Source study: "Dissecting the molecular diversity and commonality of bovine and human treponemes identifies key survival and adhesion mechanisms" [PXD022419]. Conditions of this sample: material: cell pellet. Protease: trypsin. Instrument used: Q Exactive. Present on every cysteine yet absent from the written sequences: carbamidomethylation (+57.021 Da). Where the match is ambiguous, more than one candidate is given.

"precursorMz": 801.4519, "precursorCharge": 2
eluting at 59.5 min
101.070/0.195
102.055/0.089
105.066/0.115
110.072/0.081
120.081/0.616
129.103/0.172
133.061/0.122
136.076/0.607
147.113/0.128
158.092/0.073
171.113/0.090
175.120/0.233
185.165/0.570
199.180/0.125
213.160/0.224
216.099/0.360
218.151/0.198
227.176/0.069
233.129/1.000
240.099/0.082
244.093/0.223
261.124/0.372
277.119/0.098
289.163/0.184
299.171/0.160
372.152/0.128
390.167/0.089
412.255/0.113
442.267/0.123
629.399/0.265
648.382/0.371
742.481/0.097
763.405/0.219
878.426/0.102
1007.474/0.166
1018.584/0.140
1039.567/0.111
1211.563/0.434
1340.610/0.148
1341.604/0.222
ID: VIDQQFEIGLQIAK, 0.90
Elemental formula: C73H120N18O22
Precursor error: +4.2 ppm
Protein match: Fructose-bisphosphate aldolase class 1 (fda, A0AA87NQC8)
Protein positions: 155-168
Residues whose order the peaks leave open: V1-I2, D3-Q5, F6-E7, G9-I12
Fragment annotation:
  147.113 y1
  218.151 y2
  629.399 y6
  742.481 y7
  1018.584 y9
  213.160 b2
  129.103 y1-H2O
  442.267 y4-NH3
  185.165 a2
  299.171 internal GLQ
  372.152 internal DQQ
  412.255 internal IGLQ
  101.070 imm(Q)
  102.055 imm(E)
  120.081 imm(F)